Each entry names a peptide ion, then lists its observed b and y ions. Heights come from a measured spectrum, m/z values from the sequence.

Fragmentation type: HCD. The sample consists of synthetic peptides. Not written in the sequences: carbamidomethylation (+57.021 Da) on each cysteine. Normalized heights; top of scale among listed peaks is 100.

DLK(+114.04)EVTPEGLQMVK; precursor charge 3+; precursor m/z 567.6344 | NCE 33
1101.597, 7 <y10+>
1002.529, 14 <y9+>
901.481, 100 <y8+>
804.428, 42 <y7+>
800.415, 13 <b6+>
736.893, 5 <y12++>
728.361, 11 <b12++>
699.367, 21 <b5+>
675.386, 58 <y6+>
618.364, 8 <y5+>
600.299, 10 <b4+>
505.280, 9 <y4+>
471.256, 42 <b3+>
451.244, 80 <y8++>
377.222, 9 <y3+>
246.181, 9 <y2+>
229.118, 21 <b2+>
147.113, 31 <y1+>

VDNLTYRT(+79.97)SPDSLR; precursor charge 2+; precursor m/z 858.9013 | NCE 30
1342.568, 15 <b11+>
1130.488, 5 <b9+>
1043.456, 8 <b8+>
1011.462, 5 <y8+>
751.854, 100 <y12++>
674.347, 51 <y6+>
638.290, 7 <y10++>
587.315, 27 <y5+>
375.235, 61 <y3+>
329.146, 10 <b3+>
288.203, 5 <y2+>
175.119, 27 <y1+>

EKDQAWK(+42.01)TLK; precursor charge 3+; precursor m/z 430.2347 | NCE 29
788.466, 5 <y6+>
758.347, 3 <b6+>
717.429, 47 <y5+>
580.327, 4 <y9++>
572.267, 4 <b5+>
531.350, 100 <y4+>
394.737, 1 <y6++>
373.172, 1 <b3+>
361.245, 35 <y3+>
359.218, 8 <y5++>
266.179, 3 <y4++>
260.197, 18 <y2+>
258.145, 1 <b2+>
187.090, 14 <b3++>
147.113, 28 <y1+>

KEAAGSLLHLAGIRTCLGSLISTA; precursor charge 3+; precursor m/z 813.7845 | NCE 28
1348.725, 3 <y13+>
1156.126, 6 <y23++>
1125.125, 28 <b22++>
1091.621, 6 <b11+>
1081.609, 69 <b21++>
1025.067, 100 <b20++>
1020.584, 3 <b10+>
968.525, 44 <b19++>
925.009, 9 <b18++>
907.500, 3 <b9+>
896.499, 16 <b17++>
839.956, 6 <b16++>
770.441, 12 <b8+>
709.417, 3 <b14++>
657.357, 6 <b7+>
646.356, 38 <y12++>
574.825, 3 <b12++>
546.314, 12 <b11++>
510.795, 19 <b10++>
454.253, 28 <b9++>
400.219, 3 <b4+>
391.219, 3 <y4+>
329.182, 3 <b3+>
278.135, 25 <y3+>
258.145, 3 <b2+>
191.103, 44 <y2+>

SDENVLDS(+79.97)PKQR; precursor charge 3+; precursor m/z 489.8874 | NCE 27
923.435, 17 <y7+>
810.351, 11 <y6+>
695.324, 8 <y5+>
690.811, 37 <y11++>
633.298, 57 <y10++>
568.777, 66 <y9++>
545.220, 6 <b5+>
528.325, 19 <y4+>
511.755, 47 <y8++>
462.221, 100 <y7++>
446.152, 10 <b4+>
405.679, 20 <y6++>
348.165, 7 <y5++>
332.109, 12 <b3+>
303.178, 7 <y2+>
264.666, 7 <y4++>
203.066, 71 <b2+>
175.119, 9 <y1+>

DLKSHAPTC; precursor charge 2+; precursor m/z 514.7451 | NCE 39
800.372, 8 <y7+>
672.277, 5 <y6+>
652.341, 17 <b6+>
585.245, 3 <y5+>
581.304, 9 <b5+>
457.232, 3 <y8++>
448.186, 14 <y4+>
444.245, 5 <b4+>
400.690, 4 <y7++>
377.149, 58 <y3+>
357.213, 3 <b3+>
326.674, 4 <b6++>
291.156, 9 <b5++>
280.096, 51 <y2+>
229.118, 6 <b2+>
179.048, 100 <y1+>

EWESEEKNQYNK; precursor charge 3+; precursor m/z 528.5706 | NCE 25
923.458, 1 <y7+>
794.416, 1 <y6+>
727.831, 3 <y11++>
666.321, 4 <y5+>
634.791, 65 <y10++>
570.270, 100 <y9++>
552.278, 2 <y4+>
526.754, 12 <y8++>
462.233, 13 <y7++>
424.219, 5 <y3+>
397.711, 4 <y6++>
316.129, 2 <b2+>
261.156, 4 <y2+>
147.113, 3 <y1+>

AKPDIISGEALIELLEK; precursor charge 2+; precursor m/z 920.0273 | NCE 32
1639.915, 29 <y15+>
1563.899, 2 <b15+>
1542.863, 9 <y14+>
1450.815, 3 <b14+>
1427.836, 15 <y13+>
1337.731, 8 <b13+>
1314.751, 50 <y12+>
1208.688, 6 <b12+>
1201.667, 100 <y11+>
1114.635, 40 <y10+>
1095.604, 9 <b11+>
1057.614, 8 <y9+>
982.520, 5 <b10+>
928.571, 19 <y8+>
884.509, 8 <y16++>
857.534, 12 <y7+>
820.461, 29 <y15++>
782.453, 2 <b15++>
744.450, 16 <y6+>
725.419, 3 <b7+>
669.369, 5 <b13++>
638.387, 7 <b6+>
631.366, 27 <y5+>
604.848, 1 <b12++>
548.306, 5 <b11++>
525.303, 7 <b5+>
502.324, 20 <y4+>
412.219, 6 <b4+>
389.239, 19 <y3+>
276.155, 15 <y2+>
200.139, 24 <b2+>
147.113, 12 <y1+>

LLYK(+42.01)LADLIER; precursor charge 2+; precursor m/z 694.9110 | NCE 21
1214.703, 4 <b10+>
1162.647, 24 <y9+>
1085.661, 8 <b9+>
999.583, 19 <y8+>
972.576, 7 <b8+>
859.492, 6 <b7+>
829.478, 38 <y7+>
744.465, 11 <b6+>
716.394, 42 <y6+>
673.428, 21 <b5+>
645.357, 16 <y5+>
638.369, 8 <y10++>
581.827, 100 <y9++>
560.344, 23 <b4+>
530.330, 7 <y4+>
500.295, 3 <y8++>
417.246, 10 <y3+>
390.239, 7 <b3+>
304.162, 13 <y2+>
227.175, 15 <b2+>
175.119, 5 <y1+>

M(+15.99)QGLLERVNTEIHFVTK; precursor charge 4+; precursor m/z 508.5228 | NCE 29
974.531, 3 <y8+>
873.483, 3 <y7+>
849.981, 1 <y14++>
793.438, 32 <y13++>
769.393, 1 <b13++>
744.440, 11 <y6+>
736.896, 19 <y12++>
700.864, 3 <b12++>
644.322, 12 <b11++>
631.356, 23 <y5+>
628.993, 5 <b16+++>
628.683, 3 <y16+++>
595.310, 7 <b15+++>
594.325, 3 <y10++>
585.997, 100 <y15+++>
579.800, 4 <b10++>
566.989, 30 <y14+++>
562.287, 8 <b14+++>
544.790, 5 <y9++>
529.295, 52 <y13+++>
513.265, 11 <b13+++>
494.297, 29 <y4+>
491.600, 53 <y12+++>
487.769, 5 <y8++>
448.586, 5 <y11+++>
446.207, 4 <b4+>
372.724, 30 <y6++>
347.229, 7 <y3+>
333.123, 7 <b3+>
316.182, 25 <y5++>
276.101, 23 <b2+>
248.160, 11 <y2+>
147.113, 15 <y1+>

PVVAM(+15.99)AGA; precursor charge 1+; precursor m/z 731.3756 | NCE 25
642.328, 56 <b7+>
585.307, 100 <b6+>
535.254, 36 <y6+>
514.269, 79 <b5+>
436.186, 34 <y5+>
367.234, 22 <b4+>
365.149, 25 <y4+>
296.197, 15 <b3+>
197.128, 8 <b2+>